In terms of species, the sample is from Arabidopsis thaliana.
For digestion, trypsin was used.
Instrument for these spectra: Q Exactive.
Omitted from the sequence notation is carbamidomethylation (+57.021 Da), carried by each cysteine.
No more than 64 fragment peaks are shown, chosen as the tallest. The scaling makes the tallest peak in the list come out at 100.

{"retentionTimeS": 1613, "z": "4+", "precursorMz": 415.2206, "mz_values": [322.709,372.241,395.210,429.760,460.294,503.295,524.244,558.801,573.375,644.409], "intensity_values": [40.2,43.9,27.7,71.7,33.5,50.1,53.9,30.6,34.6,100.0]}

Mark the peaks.
y4 = 460.294; y5 +L = 573.375; y6 +A = 644.409; y6²⁺ = 322.709; y7²⁺ +V = 372.241; y8²⁺ +D = 429.760; y9²⁺ +F = 503.295; b4 = 395.210; b5 +E = 524.244; y10-H2O²⁺ = 558.801

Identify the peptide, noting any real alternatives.
#1 IHSGEEFDVALKNAK	near certain, 99%

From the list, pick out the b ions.
b4 and b5.

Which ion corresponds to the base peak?
The peak at m/z 644.409 is y6: the last 6 residues (ALKNAK), charge 1+.

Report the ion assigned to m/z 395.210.
The peak at m/z 395.210 is the ion b4, which here means the first 4 residues (IHSG), charge 1+.

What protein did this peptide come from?
Thioredoxin-like protein CDSP32, chloroplastic (CDSP32, Q9SGS4), residues 78 to 92.